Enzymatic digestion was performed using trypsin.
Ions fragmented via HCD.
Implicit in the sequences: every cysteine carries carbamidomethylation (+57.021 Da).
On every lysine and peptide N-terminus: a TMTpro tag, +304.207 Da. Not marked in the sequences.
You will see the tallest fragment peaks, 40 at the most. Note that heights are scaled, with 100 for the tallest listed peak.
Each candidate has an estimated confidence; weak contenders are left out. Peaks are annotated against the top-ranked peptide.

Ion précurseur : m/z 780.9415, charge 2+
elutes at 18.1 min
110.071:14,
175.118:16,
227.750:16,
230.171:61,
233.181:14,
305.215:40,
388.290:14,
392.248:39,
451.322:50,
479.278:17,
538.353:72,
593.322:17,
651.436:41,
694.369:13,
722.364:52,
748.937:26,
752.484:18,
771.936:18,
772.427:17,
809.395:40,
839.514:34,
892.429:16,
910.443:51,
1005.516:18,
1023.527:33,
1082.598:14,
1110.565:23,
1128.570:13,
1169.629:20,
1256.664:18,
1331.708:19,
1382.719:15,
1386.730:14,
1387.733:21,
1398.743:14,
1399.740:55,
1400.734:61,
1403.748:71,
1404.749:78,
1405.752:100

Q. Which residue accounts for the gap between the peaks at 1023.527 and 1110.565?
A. For a gap of 87.038, the match is serine (S), with residue mass 87.032.

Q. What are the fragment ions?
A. 451.322 [y1 +K] | 538.353 [y2 +S] | 651.436 [y3 +L] | 752.484 [y4 +T] | 839.514 [y5 +S] | 1082.598 [y7 +NE] | 1169.629 [y8 +S] | 392.248 [b1 +S] | 479.278 [b2 +S] | 593.322 [b3 +N] | 722.364 [b4 +E] | 809.395 [b5 +S] | 910.443 [b6 +T] | 1023.527 [b7 +L] | 1110.565 [b8 +S] | 892.429 [b6-H2O] | 1005.516 [b7-H2O] | 694.369 [a4] | 771.936 [precursor-H2O 2+] | 772.427 [precursor-NH3 2+] | 305.215 [tag ion]

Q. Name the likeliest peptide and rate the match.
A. SSNESTLSK
Match confidence: confident

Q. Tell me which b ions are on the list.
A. b1, b2, b3, b4, b5, b6, b7 and b8.

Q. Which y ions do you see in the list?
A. y1, y2, y3, y4, y5, y7 and y8.

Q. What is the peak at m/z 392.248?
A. m/z 392.248 is b1: the first residue (S), charge 1+.

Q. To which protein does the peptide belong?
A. DmX-like protein 1 (DMXL1, Q9Y485), residues 1426 to 1434.